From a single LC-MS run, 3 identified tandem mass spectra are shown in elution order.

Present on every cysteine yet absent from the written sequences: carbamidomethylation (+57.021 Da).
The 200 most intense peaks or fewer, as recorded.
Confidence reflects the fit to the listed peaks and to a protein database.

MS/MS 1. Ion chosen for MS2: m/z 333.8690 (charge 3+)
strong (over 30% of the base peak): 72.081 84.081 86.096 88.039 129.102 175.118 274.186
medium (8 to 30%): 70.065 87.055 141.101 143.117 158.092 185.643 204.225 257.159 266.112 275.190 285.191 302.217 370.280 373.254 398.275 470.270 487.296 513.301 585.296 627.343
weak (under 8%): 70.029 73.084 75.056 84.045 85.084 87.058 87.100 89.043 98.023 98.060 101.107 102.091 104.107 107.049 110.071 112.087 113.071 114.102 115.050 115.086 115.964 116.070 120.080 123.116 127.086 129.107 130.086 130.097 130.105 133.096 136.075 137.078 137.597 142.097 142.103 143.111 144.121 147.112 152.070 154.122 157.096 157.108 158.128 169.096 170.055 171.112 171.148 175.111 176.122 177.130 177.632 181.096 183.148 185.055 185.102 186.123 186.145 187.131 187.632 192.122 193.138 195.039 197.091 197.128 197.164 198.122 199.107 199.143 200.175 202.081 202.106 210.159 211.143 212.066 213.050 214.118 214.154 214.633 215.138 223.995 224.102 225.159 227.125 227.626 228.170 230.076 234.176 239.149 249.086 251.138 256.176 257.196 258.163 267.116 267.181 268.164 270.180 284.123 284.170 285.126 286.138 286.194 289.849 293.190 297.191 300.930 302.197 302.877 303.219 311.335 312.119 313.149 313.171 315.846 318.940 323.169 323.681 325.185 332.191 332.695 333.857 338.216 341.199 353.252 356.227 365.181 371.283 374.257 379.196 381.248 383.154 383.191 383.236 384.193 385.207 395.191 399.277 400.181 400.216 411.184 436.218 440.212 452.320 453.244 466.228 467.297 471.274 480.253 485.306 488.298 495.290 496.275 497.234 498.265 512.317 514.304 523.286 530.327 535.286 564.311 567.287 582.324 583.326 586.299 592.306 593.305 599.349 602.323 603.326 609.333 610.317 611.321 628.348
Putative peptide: KVGIDNVVR
Estimated confidence: 99%
Lower-ranked matches: nothing close
Calculated monoisotopic mass: 998.5873 Da
Precursor mass error: -2.1 ppm
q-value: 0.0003
Protein: Titin (Ttn, A2ASS6)
Order not shown by the fragments: K1-V2
Annotated peaks:
72.081  immonium V
73.084  immonium V 13C
84.081  immonium K-NH3
85.084  immonium K-NH3 13C
86.096  immonium L/I
87.055  immonium N
87.100  immonium L/I 13C
88.039  immonium D
89.043  immonium D 13C
101.107  a1+
112.087  immonium R-NH3
129.102  int. VG-CO
137.597  y2++
143.117  int. GI-CO
144.121  int. GI-CO 13C
157.096  int. VG
157.108  y1-H2O+
158.092  y1-NH3+
171.112  int. GI
171.148  int. VV-CO
175.118  y1+
176.122  y1+ 13C
186.123  int. NV-CO
187.131  y3++
187.632  y3++ 13C
199.143  int. VV
200.175  a2+
202.081  int. DN-CO
210.159  b2-H2O+
211.143  b2-NH3+
214.118  int. NV
228.170  b2+
230.076  int. DN
256.176  y2-H2O+
257.159  y2-NH3+
257.196  a3+
258.163  y2-NH3+ 13C
267.181  b3-H2O+
268.164  b3-NH3+
270.180  int. VGI
274.186  y2+
275.190  y2+ 13C
285.191  b3+
286.138  int. GID
286.194  b3+ 13C
356.227  y3-NH3+
370.280  a4+
371.283  a4+ 13C
373.254  y3+
374.257  y3+ 13C
381.248  b4-NH3+
385.207  int. VGID
398.275  b4+
399.277  b4+ 13C
400.181  int. GIDN
470.270  y4-NH3+
471.274  y4-NH3+ 13C
485.306  a5+
487.296  y4+
488.298  y4+ 13C
495.290  b5-H2O+
496.275  b5-NH3+
513.301  b5+
514.304  b5+ 13C
585.296  y5-NH3+
586.299  y5-NH3+ 13C
599.349  a6+
602.323  y5+
603.326  y5+ 13C
609.333  b6-H2O+
610.317  b6-NH3+
611.321  b6-NH3+ 13C
627.343  b6+
628.348  b6+ 13C

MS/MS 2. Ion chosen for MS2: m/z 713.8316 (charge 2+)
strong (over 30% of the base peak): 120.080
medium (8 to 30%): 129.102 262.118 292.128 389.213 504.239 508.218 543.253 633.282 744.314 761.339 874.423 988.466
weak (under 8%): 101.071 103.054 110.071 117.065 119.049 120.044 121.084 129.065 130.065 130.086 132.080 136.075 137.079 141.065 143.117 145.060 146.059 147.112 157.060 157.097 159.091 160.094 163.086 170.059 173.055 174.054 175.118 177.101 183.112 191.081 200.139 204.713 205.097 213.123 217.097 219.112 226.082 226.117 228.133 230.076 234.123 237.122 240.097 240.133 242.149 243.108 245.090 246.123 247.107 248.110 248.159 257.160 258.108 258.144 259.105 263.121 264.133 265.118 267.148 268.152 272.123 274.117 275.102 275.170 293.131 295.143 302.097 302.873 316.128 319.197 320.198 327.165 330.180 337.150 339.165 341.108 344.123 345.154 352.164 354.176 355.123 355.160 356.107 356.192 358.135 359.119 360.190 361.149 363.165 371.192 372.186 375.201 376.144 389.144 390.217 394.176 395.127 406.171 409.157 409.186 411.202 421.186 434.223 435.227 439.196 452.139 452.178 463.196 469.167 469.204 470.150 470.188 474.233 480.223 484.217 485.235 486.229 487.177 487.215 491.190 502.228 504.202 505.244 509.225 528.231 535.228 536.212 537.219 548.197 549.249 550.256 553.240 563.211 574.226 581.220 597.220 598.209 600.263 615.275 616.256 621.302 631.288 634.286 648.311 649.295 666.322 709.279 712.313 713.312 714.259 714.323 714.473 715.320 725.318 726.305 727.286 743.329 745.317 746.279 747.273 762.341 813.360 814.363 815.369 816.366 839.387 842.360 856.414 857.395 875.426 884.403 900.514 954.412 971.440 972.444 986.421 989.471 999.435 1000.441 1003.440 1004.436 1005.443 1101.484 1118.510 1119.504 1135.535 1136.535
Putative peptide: SGFFNLQEDNQK
Estimated confidence: 99%
Lower-ranked matches: nothing close
Calculated monoisotopic mass: 1425.6525 Da
Precursor mass error: -2.7 ppm
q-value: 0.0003
Protein: Laminin subunit alpha-2 (Lama2, Q60675)
Order not shown by the fragments: S1-G2
Annotated peaks:
101.071  immonium Q
117.065  a2+
120.080  immonium F
121.084  immonium F 13C
129.102  y1-H2O+
130.086  y1-NH3+
145.060  b2+
147.112  y1+
177.101  int. GF-CO
200.139  int. NL-CO
205.097  int. GF
228.133  int. NL
230.076  int. DN
234.123  int. FN-CO
240.097  int. QE-H2O
242.149  int. LQ
243.108  int. NQ
257.160  y2-H2O+
258.108  int. QE
258.144  y2-NH3+
262.118  int. FN
263.121  int. FN 13C
264.133  a3+
267.148  int. FF-CO
268.152  int. FF-CO 13C
274.117  b3-H2O+
275.170  y2+
292.128  b3+
293.131  b3+ 13C
295.143  int. FF
341.108  int. EDN-H2O
352.164  int. GFF
356.192  int. NLQ
358.135  int. DNQ
359.119  int. EDN
371.192  int. LQE
372.186  y3-NH3+
375.201  int. FNL
389.213  y3+
390.217  y3+ 13C
409.186  int. FFN
411.202  a4+
421.186  b4-H2O+
439.196  b4+
485.235  int. NLQE
486.229  y4-H2O+
487.177  int. QEDN
487.215  y4-NH3+
504.239  y4+
505.244  y4+ 13C
535.228  b5-H2O+
536.212  b5-NH3+
537.219  b5-NH3+ 13C
553.240  b5+
615.275  y5-H2O+
616.256  y5-NH3+
633.282  y5+
634.286  y5+ 13C
648.311  b6-H2O+
649.295  b6-NH3+
666.322  b6+
743.329  y6-H2O+
744.314  y6-NH3+
745.317  y6-NH3+ 13C
761.339  y6+
762.341  y6+ 13C
856.414  y7-H2O+
857.395  y7-NH3+
874.423  y7+
875.426  y7+ 13C
971.440  y8-NH3+
972.444  y8-NH3+ 13C
988.466  y8+
989.471  y8+ 13C
1118.510  y9-NH3+
1119.504  y9-NH3+ 13C
1135.535  y9+
1136.535  y9+ 13C

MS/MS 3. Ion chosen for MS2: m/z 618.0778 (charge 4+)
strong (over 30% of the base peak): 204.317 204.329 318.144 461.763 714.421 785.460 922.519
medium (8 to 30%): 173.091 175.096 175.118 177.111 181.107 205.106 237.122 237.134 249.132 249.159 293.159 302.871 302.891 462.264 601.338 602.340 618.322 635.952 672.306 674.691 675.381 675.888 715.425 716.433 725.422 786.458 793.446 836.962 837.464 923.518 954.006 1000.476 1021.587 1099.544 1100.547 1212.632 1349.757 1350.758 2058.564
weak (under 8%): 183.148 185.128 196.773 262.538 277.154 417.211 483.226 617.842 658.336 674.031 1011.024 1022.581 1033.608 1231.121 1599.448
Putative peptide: ATYLNSFSHVGTGIVHAINNVVR
Estimated confidence: 99%
Lower-ranked matches: nothing close
Calculated monoisotopic mass: 2468.2924 Da
Precursor mass error: -4.2 ppm
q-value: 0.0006
Protein: Collagen alpha-2(VI) chain (Col6a2, Q02788)
Order not shown by the fragments: A1-T2, Y3-L4, S6-F7, H9-V10, G11-I14, N19-V22
Annotated peaks:
173.091  b2+
175.118  y1+
185.128  int. AI
237.134  int. HV
249.159  int. YL-CO
277.154  int. YL
318.144  b3-H2O+
461.763  y8++
462.264  y8++ 13C
601.338  y5+
602.340  y5+ 13C
675.381  y13++
675.888  y13++ 13C
714.421  y6+
715.425  y6+ 13C
716.433  y6+ 13C2
785.460  y7+
786.458  y7+ 13C
793.446  y15++
836.962  y16++
837.464  y16++ 13C
922.519  y8+
923.518  y8+ 13C
954.006  y18++
1011.024  y19++
1021.587  y9+
1349.757  y13+
1350.758  y13+ 13C

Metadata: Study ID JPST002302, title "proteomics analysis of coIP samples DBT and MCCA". The material is from Mus musculus. Sample details: genotype: wild type; treatment: anti-DBT antibody pull-down. Protease: trypsin. Instrument used: Q Exactive. Fragmentation used: HCD.